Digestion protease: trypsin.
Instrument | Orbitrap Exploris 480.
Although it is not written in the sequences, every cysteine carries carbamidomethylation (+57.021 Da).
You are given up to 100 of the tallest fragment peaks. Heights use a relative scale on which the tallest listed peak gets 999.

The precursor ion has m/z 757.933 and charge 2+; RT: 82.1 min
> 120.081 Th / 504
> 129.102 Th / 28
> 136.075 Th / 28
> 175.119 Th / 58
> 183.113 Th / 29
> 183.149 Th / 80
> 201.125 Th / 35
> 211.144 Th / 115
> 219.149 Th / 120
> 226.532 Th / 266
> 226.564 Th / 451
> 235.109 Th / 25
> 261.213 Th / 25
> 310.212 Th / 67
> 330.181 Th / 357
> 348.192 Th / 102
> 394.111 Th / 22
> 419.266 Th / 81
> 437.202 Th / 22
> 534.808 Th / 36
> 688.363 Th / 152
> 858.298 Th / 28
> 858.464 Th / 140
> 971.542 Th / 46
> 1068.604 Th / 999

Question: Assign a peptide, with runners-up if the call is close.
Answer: LSFVPLVAPVTSER (99%)

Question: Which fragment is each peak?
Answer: y(10) at 1068.60, F immonium at 120.08, b(3)-H2O at 330.18, y(6) at 688.36, y(8) at 858.46, internal-PL at 211.14, b(3) at 348.19, internal-PL-CO at 183.15, internal-VPL at 310.21, y(1) at 175.12, y(9) at 971.54, y(10)(2+) at 534.81, b(2) at 201.13, b(2)-H2O at 183.11, internal-SF at 235.11

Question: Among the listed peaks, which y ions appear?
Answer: y1, y6, y8, y9 and y10.